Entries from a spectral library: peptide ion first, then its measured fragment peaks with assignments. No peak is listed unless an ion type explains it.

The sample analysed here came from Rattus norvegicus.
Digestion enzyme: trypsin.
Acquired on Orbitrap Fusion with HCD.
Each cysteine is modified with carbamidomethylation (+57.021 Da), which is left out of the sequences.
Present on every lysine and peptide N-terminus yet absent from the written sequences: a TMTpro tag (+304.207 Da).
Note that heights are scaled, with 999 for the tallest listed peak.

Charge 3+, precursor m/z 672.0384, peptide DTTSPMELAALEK
157.133(68) internal LA-CO,
185.128(83) internal LA,
201.106(114) internal PM-CO,
215.139(50) internal EL-CO,
229.101(143) internal PM,
243.134(72) internal EL,
261.090(43) internal ME,
305.214(185) intact tag,
358.143(648) internal PME,
420.241(126) b1+,
445.175(74) internal SPME,
451.320(764) y1+,
471.227(54) internal PMEL,
521.289(45) b2+,
562.352(103) y2-H2O+,
580.362(699) y2+,
604.326(33) b3-H2O+,
622.337(212) b3+,
681.374(66) a4+,
691.358(530) b4-H2O+,
693.446(337) y3+,
709.368(999) b4+,
764.483(258) y4+,
835.520(112) y5+,
937.461(211) b6+,
1066.504(489) b7+,
1179.584(32) b8+
Est. probability: 0.99